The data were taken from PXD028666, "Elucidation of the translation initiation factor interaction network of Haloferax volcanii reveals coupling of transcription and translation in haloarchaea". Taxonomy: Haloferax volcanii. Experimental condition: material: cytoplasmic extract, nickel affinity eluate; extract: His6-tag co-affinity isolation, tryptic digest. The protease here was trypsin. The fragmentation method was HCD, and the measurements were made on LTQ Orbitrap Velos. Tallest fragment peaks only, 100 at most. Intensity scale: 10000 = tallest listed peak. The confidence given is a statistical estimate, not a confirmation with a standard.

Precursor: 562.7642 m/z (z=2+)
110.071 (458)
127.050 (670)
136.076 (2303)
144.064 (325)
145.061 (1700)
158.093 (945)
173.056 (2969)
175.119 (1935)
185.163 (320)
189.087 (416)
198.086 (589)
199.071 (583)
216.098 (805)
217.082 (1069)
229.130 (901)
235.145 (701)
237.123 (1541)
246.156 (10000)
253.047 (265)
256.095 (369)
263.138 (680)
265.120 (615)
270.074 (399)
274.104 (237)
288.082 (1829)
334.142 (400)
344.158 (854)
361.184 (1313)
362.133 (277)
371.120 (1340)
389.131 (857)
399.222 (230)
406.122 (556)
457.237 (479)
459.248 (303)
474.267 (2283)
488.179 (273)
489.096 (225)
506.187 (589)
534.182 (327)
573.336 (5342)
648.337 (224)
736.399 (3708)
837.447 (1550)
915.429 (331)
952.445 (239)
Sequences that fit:
1. DGDTYVIDAR (99%)
Mods: none
Elemental formula: C47H73N13O19
Mass error: -0.6 ppm
Share of listed intensity explained: 87%
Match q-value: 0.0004
Assigned peaks: 136.076 (Imm-Y), 145.061 (a2), 158.093 (y1-17), 173.056 (b2), 175.119 (y1), 189.087 (internal-DT-28), 199.071 (internal-DT-18), 217.082 (internal-DT), 229.130 (y2-17), 235.145 (internal-YV-28), 237.123 (internal-TY-28), 246.156 (y2), 256.095 (internal-GDT-18), 263.138 (internal-YV), 265.120 (internal-TY), 270.074 (b3-18), 274.104 (internal-GDT), 288.082 (b3), 344.158 (y3-17), 361.184 (y3), 371.120 (b4-18), 389.131 (b4), 399.222 (internal-VIDA), 457.237 (y4-17), 474.267 (y4), 534.182 (b5-18), 573.336 (y5), 736.399 (y6), 837.447 (y7)